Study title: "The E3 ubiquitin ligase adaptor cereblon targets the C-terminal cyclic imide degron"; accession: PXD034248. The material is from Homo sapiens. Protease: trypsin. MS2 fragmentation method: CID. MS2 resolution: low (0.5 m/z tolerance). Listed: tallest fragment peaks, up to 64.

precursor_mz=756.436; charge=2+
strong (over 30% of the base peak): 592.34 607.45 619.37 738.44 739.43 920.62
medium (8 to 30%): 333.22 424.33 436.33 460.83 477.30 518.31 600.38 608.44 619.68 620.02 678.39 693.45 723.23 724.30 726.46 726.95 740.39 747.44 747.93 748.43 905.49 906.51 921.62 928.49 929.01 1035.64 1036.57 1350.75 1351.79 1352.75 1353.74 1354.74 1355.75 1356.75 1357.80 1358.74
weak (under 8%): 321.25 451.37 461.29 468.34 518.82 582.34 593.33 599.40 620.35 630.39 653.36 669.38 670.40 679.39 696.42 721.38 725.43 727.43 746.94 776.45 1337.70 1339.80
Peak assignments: 607.45 (y(2)) | 920.62 (y(5)) | 460.83 (y(5)^2+) | 1035.64 (y(6)) | 518.31 (y(6)^2+) | 477.30 (b(2)) | 592.34 (b(3)) | 776.45 (b(5)) | 905.49 (b(6)) | 1337.70 (b(7)) | 669.38 (b(7)^2+) | 747.44 (precursor-H2O^2+) | 593.33 (b(3) 13C) | 608.44 (y(2) 13C) | 906.51 (b(6) 13C) | 921.62 (y(5) 13C) | 1036.57 (y(6) 13C)
ID: [+304.2071]-GDDALEK[+304.2071]R
Est. probability: 0.95
Modifications: a TMTpro tag on the N-terminus and a TMTpro tag on K7
Calculated monoisotopic mass: 1510.8601 Da
Share of listed intensity explained: 29%
Cleavages seen: 5 of 7